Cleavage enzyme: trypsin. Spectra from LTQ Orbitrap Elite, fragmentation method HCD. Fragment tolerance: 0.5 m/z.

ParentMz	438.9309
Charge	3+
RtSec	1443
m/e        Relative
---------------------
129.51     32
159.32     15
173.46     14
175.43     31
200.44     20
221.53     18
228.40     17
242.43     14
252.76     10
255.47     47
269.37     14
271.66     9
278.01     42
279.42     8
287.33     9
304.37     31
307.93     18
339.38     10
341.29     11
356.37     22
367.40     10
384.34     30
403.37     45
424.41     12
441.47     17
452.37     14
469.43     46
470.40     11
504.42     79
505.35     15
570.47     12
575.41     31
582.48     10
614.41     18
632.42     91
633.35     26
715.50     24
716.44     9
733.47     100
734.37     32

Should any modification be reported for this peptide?
No.

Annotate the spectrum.
175.43 = y1 +R; 304.37 = y2 +E; 403.37 = y3 +V; 504.42 = y4 +T; 252.76 = y4++; 575.41 = y5 +A; 632.42 = y6 +G; 733.47 = y7 +T; 367.40 = y7++; 242.43 = b2 +LK; 356.37 = b3 +N; 469.43 = b4 +I; 582.48 = b5 +I; 614.41 = y6-H2O; 307.93 = y6-H2O++; 715.50 = y7-H2O; 339.38 = b3-NH3; 452.37 = b4-NH3; 441.47 = a4; 470.40 = b4 M+1; 505.35 = y4 M+1; 633.35 = y6 M+1; 716.44 = y7-H2O M+1; 734.37 = y7 M+1

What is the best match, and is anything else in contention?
{"LKNIITGATVER": "99%"}

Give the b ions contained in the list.
b2, b3, b4 and b5.

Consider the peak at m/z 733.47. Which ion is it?
m/z: 733.47 | Ion: y7 | Description: the last 7 residues (TGATVER), charge 1+